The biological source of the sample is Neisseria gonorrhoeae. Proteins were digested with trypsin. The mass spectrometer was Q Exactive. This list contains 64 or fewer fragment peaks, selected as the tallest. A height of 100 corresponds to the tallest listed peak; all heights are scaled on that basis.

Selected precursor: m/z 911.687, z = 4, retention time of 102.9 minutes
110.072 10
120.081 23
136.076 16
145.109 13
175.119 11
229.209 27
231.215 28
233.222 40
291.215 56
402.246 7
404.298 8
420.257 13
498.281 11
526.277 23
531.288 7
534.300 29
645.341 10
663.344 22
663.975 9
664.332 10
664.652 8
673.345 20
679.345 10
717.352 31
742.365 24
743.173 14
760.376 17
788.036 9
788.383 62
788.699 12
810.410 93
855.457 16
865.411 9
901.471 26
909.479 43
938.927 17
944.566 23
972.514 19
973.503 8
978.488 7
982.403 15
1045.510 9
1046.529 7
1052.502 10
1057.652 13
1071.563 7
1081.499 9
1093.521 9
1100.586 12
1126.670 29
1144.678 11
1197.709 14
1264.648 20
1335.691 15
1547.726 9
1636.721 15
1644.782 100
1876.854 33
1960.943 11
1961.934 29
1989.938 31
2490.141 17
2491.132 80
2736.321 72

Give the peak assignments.
* 291.215 = y1
* 420.257 = y2
* 534.300 = y3
* 663.344 = y4
* 810.410 = y5
* 909.479 = y6
* 526.277 = b3
* 673.345 = b4
* 760.376 = b5
* 1045.510 = b8
* 1876.854 = b15
* 938.927 = b15^2
* 1989.938 = b16
* 788.036 = b20^3
* 2491.132 = b21
* 402.246 = y2-18
* 742.365 = b5-18
* 855.457 = b6-18
* 498.281 = a3
* 1961.934 = a16
* 110.072 = imm. H
* 120.081 = imm. F
* 145.109 = cleaved tag

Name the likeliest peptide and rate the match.
(itraq4)-SFFFSIGDNTNNHHNIIGSDEMLVFENEK(itraq4)
Conf.: confident, 99%
Other candidates: none close

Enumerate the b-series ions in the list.
b3, b4, b5, b8, b15, b16, b20 and b21.

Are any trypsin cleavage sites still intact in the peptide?
None.

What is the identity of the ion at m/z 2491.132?
What appears at m/z 2491.132 is b21, namely the first 21 residues (SFFFSIGDNTNNHHNIIGSDE), charge 1+.

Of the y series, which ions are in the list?
y1, y2, y3, y4, y5 and y6.